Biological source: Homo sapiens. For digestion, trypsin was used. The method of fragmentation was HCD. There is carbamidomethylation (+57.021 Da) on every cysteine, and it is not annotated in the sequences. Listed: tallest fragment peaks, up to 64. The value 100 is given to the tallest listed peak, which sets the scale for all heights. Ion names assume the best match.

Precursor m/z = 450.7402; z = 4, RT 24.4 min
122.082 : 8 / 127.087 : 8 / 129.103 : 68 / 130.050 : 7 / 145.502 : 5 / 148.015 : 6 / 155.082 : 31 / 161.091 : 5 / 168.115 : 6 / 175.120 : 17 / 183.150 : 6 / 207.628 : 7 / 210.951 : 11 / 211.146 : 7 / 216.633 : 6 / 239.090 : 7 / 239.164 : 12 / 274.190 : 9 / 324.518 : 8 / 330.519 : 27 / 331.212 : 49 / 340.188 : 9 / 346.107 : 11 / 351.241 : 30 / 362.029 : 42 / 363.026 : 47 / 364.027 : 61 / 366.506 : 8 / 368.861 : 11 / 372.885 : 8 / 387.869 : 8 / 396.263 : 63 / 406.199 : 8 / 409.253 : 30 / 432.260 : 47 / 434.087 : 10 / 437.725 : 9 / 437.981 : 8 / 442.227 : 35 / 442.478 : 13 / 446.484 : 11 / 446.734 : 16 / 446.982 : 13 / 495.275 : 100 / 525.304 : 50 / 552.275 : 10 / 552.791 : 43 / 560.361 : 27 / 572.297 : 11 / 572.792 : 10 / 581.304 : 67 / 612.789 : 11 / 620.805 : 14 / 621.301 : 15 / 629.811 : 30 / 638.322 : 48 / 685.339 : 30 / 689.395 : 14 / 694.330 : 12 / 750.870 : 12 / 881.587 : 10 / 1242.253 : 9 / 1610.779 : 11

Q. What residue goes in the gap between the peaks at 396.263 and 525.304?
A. The spacing comes out at 129.041. That corresponds to glutamate (E), residue mass 129.043.

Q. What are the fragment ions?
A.
ion	m/z
GP-28 internal	127.087
GP internal	155.082
b2-18	168.115
y1	175.120
PL-28 internal	183.150
y4-18(2+)	207.628
PL internal	211.146
y4(2+)	216.633
y2	274.190
y9(3+)	330.519
y3	331.212
PLE internal	340.188
y10(3+)	368.861
y11(3+)	387.869
b4	396.263
b8(2+)	406.199
y7(2+)	409.253
y4	432.260
precursor-17(4+)	446.484
precursor-17(4+) isotope	446.734
precursor-17(4+) 2nd isotope	446.982
y9(2+)	495.275
b5	525.304
y10(2+)	552.791
y5	560.361
y11-18(2+)	572.297
y11-17(2+)	572.792
y11(2+)	581.304
b12(2+)	620.805
b12(2+) isotope	621.301
y12-17(2+)	629.811
y12(2+)	638.322
y6	689.395
y13-17(2+)	694.330
y14-17(2+)	750.870

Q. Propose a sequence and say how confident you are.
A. KGPLENGDGDKEKTGVR - near certain, 99%

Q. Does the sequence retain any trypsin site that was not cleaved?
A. 3, located after K1, K11 and K13.

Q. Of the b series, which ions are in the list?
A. b4, b5, b8 and b12.

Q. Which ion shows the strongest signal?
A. mz=495.275; ion=y9(2+); description=the last 9 residues (GDKEKTGVR), charge 2+